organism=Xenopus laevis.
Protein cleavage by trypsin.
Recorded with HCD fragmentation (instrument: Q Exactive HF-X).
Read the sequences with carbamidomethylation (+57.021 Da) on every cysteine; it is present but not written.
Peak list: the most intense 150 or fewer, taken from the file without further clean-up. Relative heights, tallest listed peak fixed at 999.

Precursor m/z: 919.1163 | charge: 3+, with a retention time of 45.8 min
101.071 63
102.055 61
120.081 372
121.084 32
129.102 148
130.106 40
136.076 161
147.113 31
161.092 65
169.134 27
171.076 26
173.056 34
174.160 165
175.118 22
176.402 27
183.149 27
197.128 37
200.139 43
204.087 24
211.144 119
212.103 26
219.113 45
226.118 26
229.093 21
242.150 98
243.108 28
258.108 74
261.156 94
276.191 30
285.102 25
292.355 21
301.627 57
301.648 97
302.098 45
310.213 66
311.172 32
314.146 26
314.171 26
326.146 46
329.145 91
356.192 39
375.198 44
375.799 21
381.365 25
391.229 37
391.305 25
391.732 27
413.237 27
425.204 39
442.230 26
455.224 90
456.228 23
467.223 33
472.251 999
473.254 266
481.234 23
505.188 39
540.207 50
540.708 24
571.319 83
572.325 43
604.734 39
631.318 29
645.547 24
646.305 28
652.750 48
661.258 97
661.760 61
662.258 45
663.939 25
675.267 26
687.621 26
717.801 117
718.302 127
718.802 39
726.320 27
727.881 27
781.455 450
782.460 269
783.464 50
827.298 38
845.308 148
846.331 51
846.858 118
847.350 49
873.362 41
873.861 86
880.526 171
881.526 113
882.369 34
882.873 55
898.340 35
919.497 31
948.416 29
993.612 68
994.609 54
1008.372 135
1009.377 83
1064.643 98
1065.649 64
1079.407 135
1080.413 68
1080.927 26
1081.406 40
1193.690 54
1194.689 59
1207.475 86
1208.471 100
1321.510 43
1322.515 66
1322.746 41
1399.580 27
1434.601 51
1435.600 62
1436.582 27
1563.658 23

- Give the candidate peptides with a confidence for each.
    M[Oxidation]HQDSTEYAQNLQEAIVPLVPNNK (0.99)

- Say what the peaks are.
  147.113 y1, 261.156 y2, 375.198 y3, 472.251 y4, 571.319 y5, 781.455 y7, 391.229 y7 2+, 880.526 y8, 993.612 y9, 1064.643 y10, 1193.690 y11, 285.102 b2, 845.308 b7, 1008.372 b8, 1079.407 b9, 540.207 b9 2+, 1207.475 b10, 1321.510 b11, 661.258 b11 2+, 1434.601 b12, 717.801 b12 2+, 129.102 y1-H2O, 455.224 y4-NH3, 827.298 b7-H2O, 652.750 b11-NH3 2+, 873.362 b15-NH3 2+, 169.134 int. VP-CO, 183.149 int. PL-CO, 197.128 int. VP, 211.144 int. PL, 212.103 int. PN, 229.093 int. NN, 242.150 int. LQ, 243.108 int. QN, 258.108 int. QE, 310.213 int. IVP, 311.172 int. VPN, 314.146 int. AQN, 314.171 int. EAI, 326.146 int. PNN, 329.145 int. QEA, 356.192 int. QNL, 413.237 int. EAIV, 442.230 int. LQEA, 101.071 Q immonium, 102.055 E immonium, 136.076 Y immonium, 130.106 y1-H2O isotope, 391.732 y7 2+ isotope, 456.228 y4-NH3 isotope, 473.254 y4 isotope, 540.708 b9 2+ isotope, 572.325 y5 isotope, 661.760 b11 2+ isotope, 662.258 b11 2+ 2nd isotope, 718.302 b12 2+ isotope, 718.802 b12 2+ 2nd isotope, 782.460 y7 isotope, 783.464 y7 2nd isotope, 873.861 b15-NH3 2+ isotope, 881.526 y8 isotope, 994.609 y9 isotope, 1009.377 b8 isotope, 1065.649 y10 isotope, 1080.413 b9 isotope, 1194.689 y11 isotope, 1208.471 b10 isotope, 1322.515 b11 isotope, 1435.600 b12 isotope

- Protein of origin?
  Hepatocyte growth factor activator (hgfac.L, A0A974DXW0), residues 487 to 510.

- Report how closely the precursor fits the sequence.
  Against the calculated m/z of 919.1167, the error is -0.4 ppm.